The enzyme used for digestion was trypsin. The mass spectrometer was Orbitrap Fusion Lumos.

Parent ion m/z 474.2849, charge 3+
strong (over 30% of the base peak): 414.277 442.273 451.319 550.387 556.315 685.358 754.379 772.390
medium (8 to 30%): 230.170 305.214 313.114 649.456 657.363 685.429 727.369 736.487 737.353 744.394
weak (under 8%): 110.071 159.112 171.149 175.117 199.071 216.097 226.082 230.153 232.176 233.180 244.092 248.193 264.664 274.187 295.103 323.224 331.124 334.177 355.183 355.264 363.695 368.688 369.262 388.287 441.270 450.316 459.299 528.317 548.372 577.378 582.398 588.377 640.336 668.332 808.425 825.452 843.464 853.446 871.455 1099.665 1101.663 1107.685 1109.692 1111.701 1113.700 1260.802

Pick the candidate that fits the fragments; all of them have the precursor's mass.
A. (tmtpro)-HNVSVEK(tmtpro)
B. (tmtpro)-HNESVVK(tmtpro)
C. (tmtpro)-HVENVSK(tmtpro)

B
Matching b and y ions: 3 for A, 9 for B and 2 for C.

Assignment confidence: confident
Peak identities: 110.07: immonium H, 216.10: NE-CO internal, 226.08: NE-H2O internal, 244.09: NE internal, 305.21: whole tag, 313.11: NES-H2O internal, 331.12: NES internal, 334.18: b3-H2O²⁺, 414.28: a1, 442.27: b1, 451.32: y1, 528.32: a2, 550.39: y2, 556.32: b2, 649.46: y3, 657.36: a3, 668.33: b3-NH3, 685.36: b3, 736.49: y4, 744.39: a4, 754.38: b4-H2O, 772.39: b4, 843.46: a5, 853.45: b5-H2O, 871.46: b5